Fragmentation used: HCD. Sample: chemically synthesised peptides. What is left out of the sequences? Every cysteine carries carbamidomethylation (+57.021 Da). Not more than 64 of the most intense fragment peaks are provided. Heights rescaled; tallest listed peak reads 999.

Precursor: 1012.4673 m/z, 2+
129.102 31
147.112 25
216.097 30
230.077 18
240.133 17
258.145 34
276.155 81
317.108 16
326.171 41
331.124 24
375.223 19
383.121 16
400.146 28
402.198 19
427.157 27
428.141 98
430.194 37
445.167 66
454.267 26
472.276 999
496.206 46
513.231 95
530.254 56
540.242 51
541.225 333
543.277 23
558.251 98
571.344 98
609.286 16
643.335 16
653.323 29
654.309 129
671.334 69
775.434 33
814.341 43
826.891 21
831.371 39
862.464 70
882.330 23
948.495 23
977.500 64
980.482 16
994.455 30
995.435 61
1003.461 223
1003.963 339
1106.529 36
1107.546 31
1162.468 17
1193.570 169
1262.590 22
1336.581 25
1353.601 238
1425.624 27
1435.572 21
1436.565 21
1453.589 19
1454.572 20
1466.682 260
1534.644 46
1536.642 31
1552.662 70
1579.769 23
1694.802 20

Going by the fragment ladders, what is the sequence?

The precursor's neutral mass is 2022.920 Da, given m/z 1012.4673 and charge 2+.

y series, read from the C-terminus, beginning at water plus a proton (19.018):
y1 147.112: +128.094 = K
y2 276.155: +129.043 = E
y3 375.223: +99.068 = V
y4 472.276: +97.053 = P
y5 571.344: +99.068 = V
y7 775.434: +204.090 = perhaps F + G (order unknown)
y8 862.464: +87.030 = S
y9 977.500: +115.036 = D
y10 1106.529: +129.029 = E
y11 1193.570: +87.041 = S
y12 1353.601: +160.031 = C(+57.02)
y13 1466.682: +113.081 = L/I
y14 1579.769: +113.087 = L/I
Last y ion to MH+: 444.16 = a gap of unknown composition

b series (read from the N-terminus; start 1.007, a proton):
b2 216.097: +215.090 = perhaps N + T, or Q + S (order unknown)
b3 331.124: +115.027 = D
b4 445.167: +114.043 = N
b5 558.251: +113.084 = L/I
b6 671.334: +113.083 = L/I
b7 831.371: +160.037 = C(+57.02)
b? 1162.468: +331.097 = a gap of unknown composition
b? 1453.589: +291.121 = perhaps Q + Y (order unknown)
b? 1552.662: +99.073 = V

From these steps alone: [gap 215.090]DNLLCSEDS[gap 204.090]VPVEK. Any L could be I.

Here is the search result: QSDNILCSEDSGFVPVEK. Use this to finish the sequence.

QS weighs 215.091, for the gap of 215.090.
GF weighs 204.090, for the gap of 204.090.
The peptide's calculated mass is 2022.920 Da.

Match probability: 99%
Assigned peaks:
129.102  y1-H2O
147.112  y1
216.097  b2
230.077  int. DN
258.145  y2-H2O
276.155  y2
317.108  int. SDN
326.171  int. PVE
331.124  b3
375.223  y3
427.157  b4-H2O
428.141  b4-NH3
430.194  int. SDNI
445.167  b4
454.267  y4-H2O
472.276  y4
530.254  a5
540.242  b5-H2O
541.225  b5-NH3
558.251  b5
571.344  y5
653.323  b6-H2O
654.309  b6-NH3
671.334  b6
775.434  y7
814.341  b7-NH3
831.371  b7
862.464  y8
977.500  y9
1003.461  prec-H2O++
1003.963  prec-NH3++
1106.529  y10
1162.468  b10
1193.570  y11
1336.581  y12-NH3
1353.601  y12
1435.572  b13-H2O
1436.565  b13-NH3
1453.589  b13
1466.682  y13
1534.644  b14-H2O
1552.662  b14
1579.769  y14